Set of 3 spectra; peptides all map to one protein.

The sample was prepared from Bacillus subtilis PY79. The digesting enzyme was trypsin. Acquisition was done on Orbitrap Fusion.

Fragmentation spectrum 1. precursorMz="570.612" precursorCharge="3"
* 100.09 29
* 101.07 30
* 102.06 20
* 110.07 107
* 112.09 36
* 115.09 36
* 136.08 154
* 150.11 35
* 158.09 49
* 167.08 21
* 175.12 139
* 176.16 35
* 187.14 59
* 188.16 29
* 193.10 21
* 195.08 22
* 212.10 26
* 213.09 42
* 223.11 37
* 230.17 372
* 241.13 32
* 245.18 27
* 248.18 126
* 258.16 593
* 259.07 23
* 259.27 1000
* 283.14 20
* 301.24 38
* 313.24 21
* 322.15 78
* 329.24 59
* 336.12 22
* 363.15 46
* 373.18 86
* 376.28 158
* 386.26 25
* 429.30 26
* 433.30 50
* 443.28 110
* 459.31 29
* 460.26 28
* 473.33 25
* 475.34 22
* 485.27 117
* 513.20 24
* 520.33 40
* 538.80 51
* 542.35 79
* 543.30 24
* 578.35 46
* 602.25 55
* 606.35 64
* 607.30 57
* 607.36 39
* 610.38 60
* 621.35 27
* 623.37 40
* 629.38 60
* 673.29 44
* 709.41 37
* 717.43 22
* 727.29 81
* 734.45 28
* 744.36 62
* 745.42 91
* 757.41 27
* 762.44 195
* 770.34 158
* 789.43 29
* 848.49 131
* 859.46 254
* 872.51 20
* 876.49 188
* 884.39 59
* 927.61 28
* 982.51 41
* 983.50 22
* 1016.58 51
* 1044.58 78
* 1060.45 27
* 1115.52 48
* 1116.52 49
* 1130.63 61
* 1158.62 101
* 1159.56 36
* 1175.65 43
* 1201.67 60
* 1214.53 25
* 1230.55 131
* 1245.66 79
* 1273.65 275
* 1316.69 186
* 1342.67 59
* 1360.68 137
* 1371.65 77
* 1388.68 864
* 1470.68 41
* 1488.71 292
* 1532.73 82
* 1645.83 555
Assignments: y1 175.12 | y2 322.15 | b1 329.24 | b2 443.28 | b3 606.35 | b4 762.44 | b5 876.49 | b7 1044.58 | b8 1158.62 | b9 1273.65 | b10 1388.68 | y1-NH3 158.09 | y2-CH4SO 258.16 | y3-CH4SO 373.18 | y5-CH4SO 602.25 | y6-CH4SO 673.29 | y7-CH4SO 770.34 | y8-CH4SO 884.39 | b4-NH3 745.42 | b5-NH3 859.46 | b10-NH3 1371.65 | a1 301.24 | a3 578.35 | a4 734.45 | a5 848.49 | a7 1016.58 | a8 1130.63 | a9 1245.66 | a10 1360.68 | internal-NPA 283.14 | internal-PANDD 513.20 | imm(R-NH3) 112.09 | imm(Y) 136.08 | cleaved tag 230.17
Possible identities:
1. (tmt)-VNYRNPANDDM(ox)R | very strong

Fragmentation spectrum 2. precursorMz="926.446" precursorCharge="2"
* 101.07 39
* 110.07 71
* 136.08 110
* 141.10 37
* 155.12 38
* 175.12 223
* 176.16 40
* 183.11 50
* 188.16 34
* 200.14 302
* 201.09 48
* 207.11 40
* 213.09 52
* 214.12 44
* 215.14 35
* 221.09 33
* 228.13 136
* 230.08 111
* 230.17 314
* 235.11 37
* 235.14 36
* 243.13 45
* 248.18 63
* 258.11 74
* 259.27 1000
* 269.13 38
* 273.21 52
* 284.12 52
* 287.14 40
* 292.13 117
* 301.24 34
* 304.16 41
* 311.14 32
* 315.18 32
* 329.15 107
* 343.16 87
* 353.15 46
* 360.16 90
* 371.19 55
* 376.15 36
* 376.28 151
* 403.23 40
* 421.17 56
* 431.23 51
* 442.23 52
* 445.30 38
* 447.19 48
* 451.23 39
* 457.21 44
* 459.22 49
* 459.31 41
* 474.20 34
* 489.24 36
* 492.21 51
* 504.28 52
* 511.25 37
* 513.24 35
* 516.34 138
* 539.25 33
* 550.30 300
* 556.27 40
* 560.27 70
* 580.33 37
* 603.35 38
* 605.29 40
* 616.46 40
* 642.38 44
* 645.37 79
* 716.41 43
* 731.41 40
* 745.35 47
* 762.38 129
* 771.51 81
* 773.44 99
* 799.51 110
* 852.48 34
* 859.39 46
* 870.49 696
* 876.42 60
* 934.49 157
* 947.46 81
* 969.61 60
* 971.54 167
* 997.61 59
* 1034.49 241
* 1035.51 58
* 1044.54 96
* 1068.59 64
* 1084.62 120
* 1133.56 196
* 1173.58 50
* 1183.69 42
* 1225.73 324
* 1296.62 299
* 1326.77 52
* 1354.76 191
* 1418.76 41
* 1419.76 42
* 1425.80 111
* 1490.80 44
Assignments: y1 175.12 | y2 304.16 | y3 403.23 | y4 550.30 | y6 762.38 | y7 876.42 | y8 947.46 | y9 1034.49 | y10 1133.56 | y11 1296.62 | b2 228.13 | b3 343.16 | b4 457.21 | b5 556.27 | y2-NH3 287.14 | y6-NH3 745.35 | y7-NH3 859.39 | b5-NH3 539.25 | a2 200.14 | internal-DNV 329.15 | internal-PDF 360.16 | internal-IDNV 442.23 | internal-PDFV 459.22 | internal-NPDF 474.20 | internal-DNVY 492.21 | imm(Y) 136.08
Possible identities:
1. NIDNVYVSANPDFVER | very strong

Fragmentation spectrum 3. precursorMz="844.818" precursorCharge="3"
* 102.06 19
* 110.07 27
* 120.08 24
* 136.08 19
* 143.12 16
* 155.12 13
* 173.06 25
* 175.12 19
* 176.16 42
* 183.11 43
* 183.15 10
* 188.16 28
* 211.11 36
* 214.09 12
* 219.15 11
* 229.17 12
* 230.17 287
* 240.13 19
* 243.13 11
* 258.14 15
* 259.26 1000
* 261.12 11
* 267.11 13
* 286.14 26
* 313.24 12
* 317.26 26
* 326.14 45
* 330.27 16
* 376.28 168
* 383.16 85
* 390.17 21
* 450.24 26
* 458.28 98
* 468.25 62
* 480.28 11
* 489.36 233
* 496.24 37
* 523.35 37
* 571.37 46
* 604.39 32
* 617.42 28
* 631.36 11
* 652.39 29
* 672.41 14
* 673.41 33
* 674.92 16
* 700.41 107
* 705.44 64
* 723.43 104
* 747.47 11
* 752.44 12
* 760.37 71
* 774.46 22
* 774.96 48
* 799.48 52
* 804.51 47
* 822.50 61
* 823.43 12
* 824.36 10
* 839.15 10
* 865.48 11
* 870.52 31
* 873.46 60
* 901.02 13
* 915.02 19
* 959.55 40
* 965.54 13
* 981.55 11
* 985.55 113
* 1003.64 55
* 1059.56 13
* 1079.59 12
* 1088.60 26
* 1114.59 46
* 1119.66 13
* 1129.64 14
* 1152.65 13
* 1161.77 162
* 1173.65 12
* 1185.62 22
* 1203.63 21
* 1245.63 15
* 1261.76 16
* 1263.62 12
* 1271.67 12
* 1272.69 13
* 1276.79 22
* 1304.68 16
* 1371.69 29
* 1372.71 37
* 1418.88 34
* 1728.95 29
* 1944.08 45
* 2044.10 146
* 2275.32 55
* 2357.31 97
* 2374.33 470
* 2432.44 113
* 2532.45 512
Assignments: y1 376.28 | y2 489.36 | y3 604.39 | y4 705.44 | y5 804.51 | y6 1161.77 | y7 1276.79 | y9 1418.88 | y10²⁺ 774.46 | y14²⁺ 981.55 | b1 458.28 | b2 571.37 | b3 700.41 | b4 799.48 | b5 870.52 | b6 985.55 | b7 1114.59 | b8 1185.62 | b10 1371.69 | b11 1728.95 | b14 2044.10 | y14-H2O 1944.08 | a3 672.41 | prec-NH3³⁺ 839.15 | prec 2532.45 | internal-VAD 286.14 | internal-DK(tmt)VT 673.41 | imm(E) 102.06 | cleaved tag 230.17 | b10+i 1372.71
Possible identities:
1. (tmt)-K(succ)LEVADEAADK(tmt)VTDLK(tmt) | strong

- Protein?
  Probable spore germination lipoprotein YhcN (yhcN, P54598).

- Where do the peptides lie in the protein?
  VNYRNPANDDMR (39-50), KLEVADEAADKVTDLK (80-95), NIDNVYVSANPDFVER (141-156).

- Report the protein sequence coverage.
  Coverage: 44 of 189 residues, 23%.